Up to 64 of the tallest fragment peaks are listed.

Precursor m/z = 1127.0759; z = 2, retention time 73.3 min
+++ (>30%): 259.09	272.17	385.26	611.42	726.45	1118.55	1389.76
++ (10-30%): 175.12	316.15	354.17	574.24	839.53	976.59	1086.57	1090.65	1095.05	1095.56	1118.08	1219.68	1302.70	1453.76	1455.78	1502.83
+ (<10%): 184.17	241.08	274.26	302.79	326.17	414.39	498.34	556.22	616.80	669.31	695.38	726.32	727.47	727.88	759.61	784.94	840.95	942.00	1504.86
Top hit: EEISDLLSM(+15.99)ENHIDLIIPR
Confidence: 0.99
Precursor error: +0.6 ppm; Explained intensity: 73%; Bond coverage: 13 of 18; Species: Drosophila melanogaster; Stretches of unproven order: I3-D5, S8-M9
Ions assigned: 272.17 (y2+); 611.42 (y5+); 385.26 (y3+); 1389.76 (y12-CH4SO+); 726.45 (y6+); 259.09 (b2+); 1118.55 (prec-NH3++); 354.17 (b3-H2O+); 1453.76 (y12+); 976.59 (y8+); 1502.83 (y13-CH4SO+); 1090.65 (y9+); 175.12 (y1+); 1219.68 (y10+); 839.53 (y7+); 574.24 (b5+); 1118.08 (prec-H2O++); 316.15 (int ISD); 498.34 (y4+); 556.22 (b5-H2O+); 241.08 (b2-H2O+); 669.31 (b6-H2O+)

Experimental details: The sample comes from Drosophila melanogaster. Conditions of this sample: material: flight muscle. Proteolytic enzyme: trypsin. Acquired on Q Exactive HF with HCD.